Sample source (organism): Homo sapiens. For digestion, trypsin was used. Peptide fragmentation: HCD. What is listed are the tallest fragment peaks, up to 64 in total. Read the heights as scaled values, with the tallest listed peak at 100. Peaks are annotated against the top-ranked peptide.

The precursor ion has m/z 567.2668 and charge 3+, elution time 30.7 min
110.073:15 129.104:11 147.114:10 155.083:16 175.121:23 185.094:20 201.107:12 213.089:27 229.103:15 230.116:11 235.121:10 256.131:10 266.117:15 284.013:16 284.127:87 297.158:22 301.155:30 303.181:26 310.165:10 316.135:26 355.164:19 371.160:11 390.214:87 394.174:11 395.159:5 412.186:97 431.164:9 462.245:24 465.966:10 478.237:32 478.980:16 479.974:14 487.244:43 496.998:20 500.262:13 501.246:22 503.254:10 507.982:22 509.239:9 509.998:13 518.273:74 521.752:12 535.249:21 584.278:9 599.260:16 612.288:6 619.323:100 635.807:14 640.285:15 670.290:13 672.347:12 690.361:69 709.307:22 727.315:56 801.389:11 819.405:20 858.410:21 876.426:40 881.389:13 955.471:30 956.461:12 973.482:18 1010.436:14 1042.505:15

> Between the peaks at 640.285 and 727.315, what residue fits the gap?
The spacing of 87.030 matches serine (S), whose residue mass is 87.032.

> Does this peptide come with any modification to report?
Modifications to report: none.

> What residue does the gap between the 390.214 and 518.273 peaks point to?
The gap comes to 128.059. The residue that fits is glutamine (Q), residue mass 128.059.

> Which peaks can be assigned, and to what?
m/z 175.12: y1
m/z 303.18: y3
m/z 390.21: y4
m/z 518.27: y5
m/z 619.32: y6
m/z 310.17: y6^2
m/z 690.36: y7
m/z 819.41: y8
m/z 876.43: y9
m/z 973.48: y10
m/z 487.24: y10^2
m/z 213.09: b2
m/z 284.13: b3
m/z 412.19: b4
m/z 509.24: b5
m/z 640.29: b6
m/z 727.32: b7
m/z 881.39: b9
m/z 1010.44: b10
m/z 500.26: y5-18
m/z 501.25: y5-17
m/z 672.35: y7-18
m/z 801.39: y8-18
m/z 858.41: y9-18
m/z 955.47: y10-18
m/z 956.46: y10-17
m/z 478.24: y10-18^2
m/z 1042.51: y11-18
m/z 521.75: y11-18^2
m/z 635.81: y13-18^2
m/z 266.12: b3-18
m/z 394.17: b4-18
m/z 395.16: b4-17
m/z 709.31: b7-18
m/z 185.09: a2
m/z 256.13: a3
m/z 612.29: a6
m/z 155.08: int(PG)
m/z 201.11: int(PM-28)
m/z 229.10: int(PM)
m/z 230.12: int(TQ)
m/z 297.16: int(PAQ)
m/z 301.16: int(ATQ)
m/z 316.14: int(PMS)
m/z 355.16: int(PGEA)
m/z 371.16: int(SPGE)
m/z 584.28: int(PGEATQ)
m/z 599.26: int(PMSPGE)

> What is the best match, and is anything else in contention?
DPAQPMSPGEATQSGAR 0.98

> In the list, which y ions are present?
y1, y3, y4, y5, y6, y7, y8, y9 and y10.